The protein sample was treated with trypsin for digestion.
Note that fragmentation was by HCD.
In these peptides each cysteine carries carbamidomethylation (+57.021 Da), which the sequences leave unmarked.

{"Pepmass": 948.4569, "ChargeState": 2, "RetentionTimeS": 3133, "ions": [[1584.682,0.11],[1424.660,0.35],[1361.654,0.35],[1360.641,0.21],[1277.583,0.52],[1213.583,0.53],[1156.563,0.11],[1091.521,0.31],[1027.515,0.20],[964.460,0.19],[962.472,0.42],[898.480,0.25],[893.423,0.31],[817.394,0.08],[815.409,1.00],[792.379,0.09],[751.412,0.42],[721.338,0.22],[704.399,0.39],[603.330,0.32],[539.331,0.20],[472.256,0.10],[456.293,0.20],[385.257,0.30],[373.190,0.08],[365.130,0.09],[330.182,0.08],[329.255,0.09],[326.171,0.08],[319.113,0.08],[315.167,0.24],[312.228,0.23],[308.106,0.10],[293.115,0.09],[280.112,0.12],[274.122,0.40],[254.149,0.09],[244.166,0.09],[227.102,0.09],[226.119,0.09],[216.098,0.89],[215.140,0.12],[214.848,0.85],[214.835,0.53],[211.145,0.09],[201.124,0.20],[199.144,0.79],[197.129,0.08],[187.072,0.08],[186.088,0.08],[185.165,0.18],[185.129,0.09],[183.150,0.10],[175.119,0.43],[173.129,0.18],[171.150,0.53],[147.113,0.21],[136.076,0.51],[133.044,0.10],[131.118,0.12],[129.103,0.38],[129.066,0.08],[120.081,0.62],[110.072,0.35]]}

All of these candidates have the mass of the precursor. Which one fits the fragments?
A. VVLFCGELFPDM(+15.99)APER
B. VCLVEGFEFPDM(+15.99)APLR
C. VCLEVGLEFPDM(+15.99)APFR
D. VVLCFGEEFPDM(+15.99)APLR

D (VVLCFGEEFPDM(+15.99)APLR). Matched b and y ions stand at 8 for A, 10 for B, 2 for C and 13 for D.

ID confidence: 99%
Peak assignments: 120.08 (imm F) | 133.04 (imm C(cam)) | 171.15 (a2) | 175.12 (y1) | 199.14 (b2) | 312.23 (b3) | 365.13 (int(CFG)) | 373.19 (int(VLC)) | 385.26 (y3) | 456.29 (y4) | 472.26 (b4) | 539.33 (y5-CH4SO) | 603.33 (y5) | 751.41 (y7-CH4SO) | 815.41 (y7) | 898.48 (y8-CH4SO) | 962.47 (y8) | 1027.52 (y9-CH4SO) | 1091.52 (y9) | 1156.56 (y10-CH4SO) | 1213.58 (y11-CH4SO) | 1277.58 (y11) | 1424.66 (y12) | 1584.68 (y13)